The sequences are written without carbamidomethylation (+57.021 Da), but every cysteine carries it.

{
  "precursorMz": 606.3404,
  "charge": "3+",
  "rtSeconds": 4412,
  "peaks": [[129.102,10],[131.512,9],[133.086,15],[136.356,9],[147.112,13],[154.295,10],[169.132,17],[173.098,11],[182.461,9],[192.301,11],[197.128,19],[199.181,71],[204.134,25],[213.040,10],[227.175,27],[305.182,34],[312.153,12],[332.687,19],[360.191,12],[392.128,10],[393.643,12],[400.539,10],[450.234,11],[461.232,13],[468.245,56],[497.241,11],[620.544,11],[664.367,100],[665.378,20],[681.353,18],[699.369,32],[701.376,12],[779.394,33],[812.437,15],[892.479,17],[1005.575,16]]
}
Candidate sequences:
  LLASQEGLLLDPVYTGK 99%
Modifications: none | Formula: C83H137N19O26 | Intensity explained: 71% | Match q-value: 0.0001 | Observed mass: 1815.999 Da | Order not fixed by the main ion series: A3-G7, P12-V13
Peak assignments: 129.102 -> y1-18, 147.112 -> y1, 169.132 -> internal PV-28, 197.128 -> internal PV, 199.181 -> a2, 204.134 -> y2, 227.175 -> b2, 305.182 -> y3, 312.153 -> internal DPV, 332.687 -> y6^2, 360.191 -> internal PVY, 450.234 -> y4-18, 468.245 -> y4, 664.367 -> y6, 681.353 -> b7-18, 699.369 -> b7, 779.394 -> y7, 892.479 -> y8

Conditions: Enzyme used for proteolysis: trypsin. The peptide ions were fragmented by HCD; the mass spectrometer was Q Exactive.